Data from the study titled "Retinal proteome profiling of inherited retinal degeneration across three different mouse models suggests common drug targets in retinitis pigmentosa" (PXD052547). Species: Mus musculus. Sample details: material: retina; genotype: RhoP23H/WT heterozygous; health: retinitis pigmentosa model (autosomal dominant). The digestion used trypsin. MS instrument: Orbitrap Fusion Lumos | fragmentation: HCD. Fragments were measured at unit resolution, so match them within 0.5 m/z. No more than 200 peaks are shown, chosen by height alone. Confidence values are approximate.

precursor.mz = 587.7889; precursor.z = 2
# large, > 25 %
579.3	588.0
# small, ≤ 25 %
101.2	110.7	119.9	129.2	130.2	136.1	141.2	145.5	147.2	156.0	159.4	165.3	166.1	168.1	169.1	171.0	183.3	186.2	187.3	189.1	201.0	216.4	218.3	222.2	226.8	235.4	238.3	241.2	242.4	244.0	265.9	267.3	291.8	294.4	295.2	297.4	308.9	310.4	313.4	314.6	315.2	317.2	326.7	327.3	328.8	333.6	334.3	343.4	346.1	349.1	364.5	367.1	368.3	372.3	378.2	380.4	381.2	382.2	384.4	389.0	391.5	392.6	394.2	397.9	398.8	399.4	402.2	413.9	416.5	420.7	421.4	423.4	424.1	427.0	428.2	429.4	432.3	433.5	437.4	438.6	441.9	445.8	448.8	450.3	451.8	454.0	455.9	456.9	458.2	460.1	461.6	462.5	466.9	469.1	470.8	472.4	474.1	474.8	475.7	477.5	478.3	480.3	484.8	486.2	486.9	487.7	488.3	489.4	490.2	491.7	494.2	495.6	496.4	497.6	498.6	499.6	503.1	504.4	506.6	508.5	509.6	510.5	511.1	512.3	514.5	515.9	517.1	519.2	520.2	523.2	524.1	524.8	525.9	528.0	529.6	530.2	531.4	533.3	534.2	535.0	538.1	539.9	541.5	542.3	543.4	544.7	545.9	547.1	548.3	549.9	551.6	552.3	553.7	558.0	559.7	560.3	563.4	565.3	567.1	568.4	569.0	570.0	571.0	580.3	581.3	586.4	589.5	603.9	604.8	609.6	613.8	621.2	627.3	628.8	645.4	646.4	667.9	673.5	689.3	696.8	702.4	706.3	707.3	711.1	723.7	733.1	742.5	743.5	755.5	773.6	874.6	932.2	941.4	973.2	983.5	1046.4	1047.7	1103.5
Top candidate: QGESKPDSQAK
Estimated probability: 0.99
Lower-ranked matches: -
Mods: none
Elemental formula: C47H79N15O20
Share of listed intensity explained: 7%
Bonds covered: 3 of 10
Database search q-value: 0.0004
Neutral mass: 1173.563 Da
Stretches of unproven order: Q1-S4, P6-A10
Peak labels: 147.2 is y1 | 645.4 is y6 | 402.2 is b4 | 129.2 is y1-H2O | 531.4 is y5-NH3 | 168.1 is b2-H2O | 512.3 is b5-H2O | 646.4 is y6 iso1